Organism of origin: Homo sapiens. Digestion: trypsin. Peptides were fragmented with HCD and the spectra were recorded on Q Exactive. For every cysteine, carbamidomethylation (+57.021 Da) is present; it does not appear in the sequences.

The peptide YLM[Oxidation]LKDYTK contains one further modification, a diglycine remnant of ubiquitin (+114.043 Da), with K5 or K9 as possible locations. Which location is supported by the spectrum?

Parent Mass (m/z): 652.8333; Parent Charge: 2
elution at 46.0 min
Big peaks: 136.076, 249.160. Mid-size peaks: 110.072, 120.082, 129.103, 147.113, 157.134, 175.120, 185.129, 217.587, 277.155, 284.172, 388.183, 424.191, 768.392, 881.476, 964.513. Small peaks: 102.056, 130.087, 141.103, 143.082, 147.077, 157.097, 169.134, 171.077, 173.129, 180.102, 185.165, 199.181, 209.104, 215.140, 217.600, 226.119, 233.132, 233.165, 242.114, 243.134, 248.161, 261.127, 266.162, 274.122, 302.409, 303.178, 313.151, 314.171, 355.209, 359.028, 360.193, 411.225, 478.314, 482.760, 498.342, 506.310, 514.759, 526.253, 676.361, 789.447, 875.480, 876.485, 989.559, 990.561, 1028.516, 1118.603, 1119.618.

The evidence from y1 at 147.113, y3 at 411.225 and y4 at 526.253 fits K5 and not K9. So it is K5: YLM[Oxidation]LK[GG]DYTK.

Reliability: 0.99
Matched peaks: 147.113 is y1, 248.161 is y2, 411.225 is y3, 526.253 is y4, 768.392 is y5, 881.476 is y6, 1028.516 is y7, 514.759 is y7²⁺, 277.155 is b2, 424.191 is b3, 129.103 is y1-H2O, 130.087 is y1-NH3, 964.513 is y7-CH4SO, 482.760 is y7-CH4SO²⁺, 360.193 is b3-CH4SO, 249.160 is a2, 136.076 is immonium Y